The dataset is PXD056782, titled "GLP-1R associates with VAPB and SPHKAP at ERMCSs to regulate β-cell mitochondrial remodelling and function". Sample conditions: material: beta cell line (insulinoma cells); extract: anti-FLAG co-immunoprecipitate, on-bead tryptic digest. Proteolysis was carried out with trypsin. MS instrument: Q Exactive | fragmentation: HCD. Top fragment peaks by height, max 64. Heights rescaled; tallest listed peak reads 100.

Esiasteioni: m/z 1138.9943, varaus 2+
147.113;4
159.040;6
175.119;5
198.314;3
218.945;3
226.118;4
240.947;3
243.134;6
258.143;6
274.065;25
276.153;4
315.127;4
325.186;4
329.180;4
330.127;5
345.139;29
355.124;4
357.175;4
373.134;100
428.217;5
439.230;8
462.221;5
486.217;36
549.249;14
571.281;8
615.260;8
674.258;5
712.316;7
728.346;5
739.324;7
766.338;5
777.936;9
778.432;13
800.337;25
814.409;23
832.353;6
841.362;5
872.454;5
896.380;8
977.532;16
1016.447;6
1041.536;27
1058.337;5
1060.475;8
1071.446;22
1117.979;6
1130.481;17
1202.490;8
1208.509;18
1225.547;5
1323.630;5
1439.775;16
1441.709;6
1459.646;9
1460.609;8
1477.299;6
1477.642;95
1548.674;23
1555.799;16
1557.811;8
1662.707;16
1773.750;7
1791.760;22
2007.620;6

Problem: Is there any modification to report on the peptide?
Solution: Yes. What should be reported: carbamylation on the N-terminus.

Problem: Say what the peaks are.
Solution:
147.11,y1
276.15,y2
462.22,y4
549.25,y5
712.32,y6
841.36,y7
1071.45,y9
1208.51,y10
1477.64,y13
739.32,y13^2+
1548.67,y14
1662.71,y15
1791.76,y16
896.38,y16^2+
159.04,b1
274.07,b2
373.13,b3
486.22,b4
615.26,b5
800.34,b7
258.14,y2-H2O
1459.65,y13-H2O
1460.61,y13-NH3
766.34,y14-NH3^2+
1773.75,y16-H2O
355.12,b3-H2O
345.14,a3
1130.48,parent-NH3^2+
243.13,IE internal
315.13,ENA internal
357.18,IEN internal

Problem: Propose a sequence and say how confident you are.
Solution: [Carbamyl]-DDVIENAPTAHTEEYSGEEK [90%]

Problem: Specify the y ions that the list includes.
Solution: y1, y2, y4, y5, y6, y7, y9, y10, y13, y14, y15 and y16.

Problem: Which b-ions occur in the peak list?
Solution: b1, b2, b3, b4, b5 and b7.